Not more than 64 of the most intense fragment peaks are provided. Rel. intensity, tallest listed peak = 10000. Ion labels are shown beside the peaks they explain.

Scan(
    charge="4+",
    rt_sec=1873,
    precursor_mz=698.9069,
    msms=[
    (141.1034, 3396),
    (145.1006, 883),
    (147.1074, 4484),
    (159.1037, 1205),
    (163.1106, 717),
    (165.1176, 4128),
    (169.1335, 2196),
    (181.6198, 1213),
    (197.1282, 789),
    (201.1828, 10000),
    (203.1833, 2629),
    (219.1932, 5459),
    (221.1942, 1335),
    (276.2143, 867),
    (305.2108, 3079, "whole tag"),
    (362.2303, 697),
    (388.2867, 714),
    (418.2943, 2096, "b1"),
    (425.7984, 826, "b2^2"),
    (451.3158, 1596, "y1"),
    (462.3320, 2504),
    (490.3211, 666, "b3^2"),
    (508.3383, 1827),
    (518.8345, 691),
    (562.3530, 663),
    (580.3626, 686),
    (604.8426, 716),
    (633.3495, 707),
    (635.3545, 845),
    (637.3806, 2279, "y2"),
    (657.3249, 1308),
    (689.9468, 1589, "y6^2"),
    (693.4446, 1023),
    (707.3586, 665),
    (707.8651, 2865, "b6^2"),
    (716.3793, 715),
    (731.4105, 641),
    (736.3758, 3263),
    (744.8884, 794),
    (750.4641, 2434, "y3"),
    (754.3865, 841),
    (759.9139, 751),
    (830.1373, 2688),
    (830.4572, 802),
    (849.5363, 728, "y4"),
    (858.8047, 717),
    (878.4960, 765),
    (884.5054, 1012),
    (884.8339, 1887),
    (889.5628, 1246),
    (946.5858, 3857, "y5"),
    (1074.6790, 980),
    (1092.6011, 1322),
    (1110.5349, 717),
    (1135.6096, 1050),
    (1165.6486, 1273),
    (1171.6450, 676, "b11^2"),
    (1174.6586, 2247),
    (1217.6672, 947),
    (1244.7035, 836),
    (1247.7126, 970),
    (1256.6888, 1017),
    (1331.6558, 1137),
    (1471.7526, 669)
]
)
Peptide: (+304.21)-LK(+304.21)EC(+57.02)C(+57.02)DK(+304.21)PVLE(+57.02)K(+304.21)
Certainty: favoured
Next best: none

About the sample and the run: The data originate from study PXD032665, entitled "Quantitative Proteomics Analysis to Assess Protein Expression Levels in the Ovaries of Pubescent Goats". The sample comes from Capra hircus. Protein cleavage by trypsin. The instrument in this experiment was Q Exactive HF.